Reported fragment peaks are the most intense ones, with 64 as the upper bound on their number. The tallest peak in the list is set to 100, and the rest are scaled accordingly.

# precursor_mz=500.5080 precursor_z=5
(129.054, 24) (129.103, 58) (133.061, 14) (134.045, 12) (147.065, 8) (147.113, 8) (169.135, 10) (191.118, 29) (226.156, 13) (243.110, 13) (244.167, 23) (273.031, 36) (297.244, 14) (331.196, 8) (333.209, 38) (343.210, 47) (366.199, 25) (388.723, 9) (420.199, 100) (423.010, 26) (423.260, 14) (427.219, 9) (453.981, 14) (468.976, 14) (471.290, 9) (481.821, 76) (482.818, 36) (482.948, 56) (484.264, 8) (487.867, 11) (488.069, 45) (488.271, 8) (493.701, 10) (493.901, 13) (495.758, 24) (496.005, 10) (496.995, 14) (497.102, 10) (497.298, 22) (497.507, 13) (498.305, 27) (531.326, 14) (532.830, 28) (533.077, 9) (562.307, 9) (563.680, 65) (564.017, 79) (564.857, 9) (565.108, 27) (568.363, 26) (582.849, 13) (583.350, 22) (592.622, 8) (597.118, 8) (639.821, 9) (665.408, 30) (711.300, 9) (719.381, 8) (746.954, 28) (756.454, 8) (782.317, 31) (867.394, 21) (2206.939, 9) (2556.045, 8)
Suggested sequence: NQKPKITPVTVKAQTKAPPKPAR (0.90)
Modifications: none
Elemental formula: C112H196N34O30
Share of listed intensity explained: 27%
Backbone bonds with an ion: 8 of 22
Protein match: Nucleolar and coiled-body phosphoprotein 1 (NOLC1, Q14978)
Residues whose order the peaks leave open: N1-Q2, K3-T7, T10-K12, A13-A17, P19-K20, P21-R23
Fragment assignments:
b(2)+: 243.110
y(6)++: 333.209
y(3)+: 343.210
parent-NH3^5: 497.102
y(14)+++: 498.305
y(15)+++: 531.326
y(16)+++: 563.680
y(16)+++ M+1: 564.017
y(5)+: 568.363
y(11)++: 582.849
y(6)+: 665.408
y(14)++: 746.954

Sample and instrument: The sample material stems from Homo sapiens. Digested with trypsin. Ions fragmented via HCD.